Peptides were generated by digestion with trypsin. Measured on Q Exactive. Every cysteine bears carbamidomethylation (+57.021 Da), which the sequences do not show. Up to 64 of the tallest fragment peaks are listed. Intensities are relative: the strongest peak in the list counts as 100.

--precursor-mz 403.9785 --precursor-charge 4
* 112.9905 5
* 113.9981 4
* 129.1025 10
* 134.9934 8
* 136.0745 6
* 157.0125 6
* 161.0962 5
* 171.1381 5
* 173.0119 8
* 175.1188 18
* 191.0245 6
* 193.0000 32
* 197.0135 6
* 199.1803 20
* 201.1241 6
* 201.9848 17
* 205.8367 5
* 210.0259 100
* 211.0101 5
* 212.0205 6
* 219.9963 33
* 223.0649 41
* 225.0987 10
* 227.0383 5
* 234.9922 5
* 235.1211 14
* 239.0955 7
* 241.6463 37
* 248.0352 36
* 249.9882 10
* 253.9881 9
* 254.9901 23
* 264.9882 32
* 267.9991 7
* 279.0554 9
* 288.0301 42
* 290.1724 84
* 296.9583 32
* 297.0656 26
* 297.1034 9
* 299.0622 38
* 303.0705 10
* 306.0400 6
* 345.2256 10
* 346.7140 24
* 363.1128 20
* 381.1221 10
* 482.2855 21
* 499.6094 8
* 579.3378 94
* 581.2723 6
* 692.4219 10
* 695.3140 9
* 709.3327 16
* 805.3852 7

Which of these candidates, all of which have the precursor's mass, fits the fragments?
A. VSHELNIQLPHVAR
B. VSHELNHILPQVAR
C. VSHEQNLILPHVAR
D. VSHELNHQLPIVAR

C. Ion types: b and y; matched: 8 for A, 2 for B, 10 for C and 2 for D.

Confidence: 99%
Assigned peaks:
| m/z | ion |
|---|---|
| 175.12 | y1 |
| 345.23 | y3 |
| 482.29 | y4 |
| 241.65 | y4^2 |
| 579.34 | y5 |
| 290.17 | y5^2 |
| 692.42 | y6 |
| 346.71 | y6^2 |
| 581.27 | b5 |
| 695.31 | b6 |